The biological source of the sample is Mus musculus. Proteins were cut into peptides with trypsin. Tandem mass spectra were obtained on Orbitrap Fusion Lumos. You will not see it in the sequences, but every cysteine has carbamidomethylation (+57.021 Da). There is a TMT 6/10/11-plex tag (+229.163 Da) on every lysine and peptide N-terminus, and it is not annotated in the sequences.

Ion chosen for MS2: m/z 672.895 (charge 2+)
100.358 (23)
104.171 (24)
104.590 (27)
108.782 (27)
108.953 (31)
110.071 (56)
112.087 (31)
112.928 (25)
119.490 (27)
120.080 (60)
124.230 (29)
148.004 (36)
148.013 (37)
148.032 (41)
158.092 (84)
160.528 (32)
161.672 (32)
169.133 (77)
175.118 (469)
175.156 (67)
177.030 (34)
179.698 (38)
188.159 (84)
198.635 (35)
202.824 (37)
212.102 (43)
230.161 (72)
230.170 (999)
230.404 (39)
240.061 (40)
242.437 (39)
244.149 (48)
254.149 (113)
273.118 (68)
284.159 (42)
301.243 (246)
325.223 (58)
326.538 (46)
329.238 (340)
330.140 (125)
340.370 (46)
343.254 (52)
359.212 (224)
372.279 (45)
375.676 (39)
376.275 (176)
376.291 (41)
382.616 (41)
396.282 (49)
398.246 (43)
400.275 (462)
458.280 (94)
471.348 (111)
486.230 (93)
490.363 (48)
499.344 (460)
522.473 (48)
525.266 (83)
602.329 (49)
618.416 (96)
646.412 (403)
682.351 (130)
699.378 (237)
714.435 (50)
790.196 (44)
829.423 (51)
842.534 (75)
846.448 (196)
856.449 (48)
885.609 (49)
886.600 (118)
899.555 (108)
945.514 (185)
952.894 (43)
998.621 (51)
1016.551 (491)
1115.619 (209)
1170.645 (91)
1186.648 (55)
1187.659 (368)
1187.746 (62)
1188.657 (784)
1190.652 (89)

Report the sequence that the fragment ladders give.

The precursor appears at m/z 672.895 with charge 2+; its neutral mass is 1343.775 Da.

From the C-terminus, the y series, with water plus one proton (19.018) as its origin:
y1 175.118: +156.100 = R
y? 602.329: +427.211 = a gap that this step does not resolve
y? 699.378: +97.049 = P
y? 846.448: +147.070 = F
y? 945.514: +99.066 = V
y? 1016.551: +71.037 = A
Taking the last y ion from MH+ leaves 328.23 = V with the terminal +229.16

b series | from N-terminus | start H+ (1.007):
b1 329.238: +328.231 = V with the terminal +229.16
b2 400.275: +71.037 = A
b3 499.344: +99.069 = V
b4 646.412: +147.068 = F
b6 842.534: +196.122 = a gap that may be P + V (this step gives no order)
b7 899.555: +57.021 = G
b8 998.621: +99.066 = V
End of the b ladder to MH+ - H2O: 328.15 = a gap that this step does not resolve

Given the precursor mass, the b ion at 842.534 and the y ion at 602.329 break bonds that are 99.07 apart: V
Given the precursor mass, the b ion at 998.621 and the y ion at 175.118 break bonds that are 172.05 apart: a gap that may be D + G (this step gives no order)

Combined: VAVFPVGV(172.05 Da)R. These steps give only the mass of each gap.

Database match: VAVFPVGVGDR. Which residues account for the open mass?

Gap 172.05 -> GD (172.048)
Peptide mass: 1343.776 Da (calculated).

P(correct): 99%
Labelled peaks: 112.087 immonium R-NH3; 120.080 immonium F; 158.092 y1-NH3+; 175.118 y1+; 230.170 tag ion; 254.149 PVG internal; 273.118 y2-NH3+; 301.243 a1+; 329.238 b1+; 330.140 y3-NH3+; 372.279 a2+; 400.275 b2+; 471.348 a3+; 486.230 y5-NH3+; 499.344 b3+; 525.266 PVGVGD internal; 602.329 y6+; 618.416 a4+; 646.412 b4+; 682.351 y7-NH3+; 699.378 y7+; 829.423 y8-NH3+; 842.534 b6+; 846.448 y8+; 899.555 b7+; 945.514 y9+; 998.621 b8+; 1016.551 y10+